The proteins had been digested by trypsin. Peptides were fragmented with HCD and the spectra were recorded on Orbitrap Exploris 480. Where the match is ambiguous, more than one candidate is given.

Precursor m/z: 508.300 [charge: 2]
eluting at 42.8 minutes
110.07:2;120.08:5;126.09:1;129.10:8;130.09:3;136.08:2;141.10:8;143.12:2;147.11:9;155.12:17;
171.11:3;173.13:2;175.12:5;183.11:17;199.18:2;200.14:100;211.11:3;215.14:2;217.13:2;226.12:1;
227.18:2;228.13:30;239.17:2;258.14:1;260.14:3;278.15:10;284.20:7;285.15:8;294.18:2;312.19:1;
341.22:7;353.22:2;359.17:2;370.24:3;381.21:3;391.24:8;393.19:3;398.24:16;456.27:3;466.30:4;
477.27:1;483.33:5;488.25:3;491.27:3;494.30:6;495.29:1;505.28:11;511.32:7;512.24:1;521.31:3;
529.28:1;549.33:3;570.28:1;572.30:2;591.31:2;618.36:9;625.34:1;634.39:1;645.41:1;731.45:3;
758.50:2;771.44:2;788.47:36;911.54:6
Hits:
1. NIGLINIMK | 0.99
Modified residues: none
Formula: C45H82N12O12S
Share of listed intensity explained: 73%
Backbone bonds with an ion: 7 of 8
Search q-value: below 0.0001
Neutral mass: 1014.585 Da
Residues whose order the peaks leave open: N1-I2
Ion assignments: y1 147.11, y2 278.15, y3 391.24, y4 505.28, y5 618.36, y6 731.45, y7 788.47, b2 228.13, b3 285.15, b4 398.24, b5 511.32, y1-H2O 129.10, y1-NH3 130.09, y2-H2O 260.14, y4-NH3 488.25, y7-NH3 771.44, b2-NH3 211.11, b4-NH3 381.21, b5-NH3 494.30, a2 200.14, a4 370.24, a5 483.33, internal-IG-CO 143.12, internal-IG 171.11, internal-LI-CO 199.18, internal-LI 227.18, internal-IGL 284.20, internal-LIN 341.22, internal-NIM 359.17